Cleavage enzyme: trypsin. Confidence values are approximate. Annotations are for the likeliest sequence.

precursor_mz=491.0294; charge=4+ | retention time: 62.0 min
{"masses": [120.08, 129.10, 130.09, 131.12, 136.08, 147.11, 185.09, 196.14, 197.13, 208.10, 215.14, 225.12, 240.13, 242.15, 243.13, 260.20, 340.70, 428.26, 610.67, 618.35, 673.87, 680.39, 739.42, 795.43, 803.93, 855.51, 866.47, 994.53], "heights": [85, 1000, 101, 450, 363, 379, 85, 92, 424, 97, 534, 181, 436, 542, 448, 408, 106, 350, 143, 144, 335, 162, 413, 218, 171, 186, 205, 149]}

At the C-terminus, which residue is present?
Lysine (K)

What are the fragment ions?
129.10,y1-H2O
242.15,b2
215.14,internal LE-CO
243.13,internal LE
739.42,y12²⁺
260.20,y2
147.11,y1
136.08,immonium Y
673.87,y11-H2O²⁺
795.43,y6
866.47,y7
225.12,b2-NH3
803.93,y13²⁺
680.39,y5
994.53,y8
618.35,y10²⁺
340.70,y5²⁺
130.09,y1-NH3

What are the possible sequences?
LQLELEKLQADYEKLK
How sure: 99%
Competing matches: n/a

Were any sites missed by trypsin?
Number missed: 2, directly after K7 and K14.

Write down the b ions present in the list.
b2.

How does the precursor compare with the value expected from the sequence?
Calculated m/z: 491.0293; error: +0.2 ppm.